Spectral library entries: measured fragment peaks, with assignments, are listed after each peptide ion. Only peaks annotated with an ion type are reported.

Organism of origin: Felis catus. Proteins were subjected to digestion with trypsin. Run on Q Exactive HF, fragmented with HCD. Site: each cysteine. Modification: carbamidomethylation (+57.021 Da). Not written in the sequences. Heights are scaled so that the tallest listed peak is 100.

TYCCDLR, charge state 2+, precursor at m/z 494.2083
74.061 4 a1
86.097 100 imm L/I
112.087 2 imm R-NH3
133.043 7 imm C(cam)
136.076 29 imm Y
158.092 5 y1-NH3
175.119 25 y1
237.124 45 a2
288.203 23 y2
563.263 7 y4
723.291 20 y5
Confidence in the match: high, 98%

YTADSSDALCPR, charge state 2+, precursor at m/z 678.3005
136.076 100 imm Y
145.098 13 internal TA-CO
155.082 3 internal TA-H2O
159.077 3 internal AD-CO
173.092 12 internal TA
175.072 2 internal SS
175.119 10 y1
187.072 6 internal AD
203.066 5 internal DS
237.123 63 a2
247.108 47 b2-H2O
255.145 14 y2-NH3
265.118 22 b2
270.110 2 internal TAD-H2O
272.172 25 y2
274.104 4 internal ADS
288.119 9 internal TAD
318.145 12 b3-H2O
361.136 2 internal ADSS
415.176 8 y3-NH3
432.201 20 y3
451.183 2 b4
545.287 15 y4
616.325 46 y5
731.351 19 y6
818.385 22 y7
905.415 44 y8
1002.441 2 y9-H2O
1020.443 33 y9
1073.468 4 y10-H2O
1091.478 50 y10
1192.535 9 y11
Confidence in the match: high, 99%

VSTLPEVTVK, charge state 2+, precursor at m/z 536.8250
84.045 6 imm E-H2O
84.081 9 imm K-NH3
86.097 100 imm L/I
102.055 5 imm E
129.102 20 y1-H2O
130.086 7 y1-NH3
147.113 27 y1
159.113 23 a2
169.097 7 b2-H2O
187.108 14 b2
270.145 30 b3-H2O
326.171 17 internal PEV
336.701 14 y6²⁺
347.229 13 y3
427.220 10 internal PEVT
446.297 9 y4
526.289 6 internal PEVTV
672.393 49 y6
886.521 6 y8
973.550 6 y9
Confidence in the match: fairly high, 90%

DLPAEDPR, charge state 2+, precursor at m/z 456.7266
70.066 56 imm P
84.045 3 imm E-H2O
86.097 22 imm L/I
88.040 2 a1
102.055 5 imm E
112.088 2 imm R-NH3
158.093 3 y1-NH3
175.119 19 y1
201.123 55 a2
211.107 3 b2-H2O
229.118 7 b2
255.145 10 y2-NH3
272.172 100 y2
298.140 4 internal PAE
316.113 2 internal AED
413.167 19 internal PAED
587.282 5 y5
684.327 4 y6
Confidence in the match: fairly high, 95%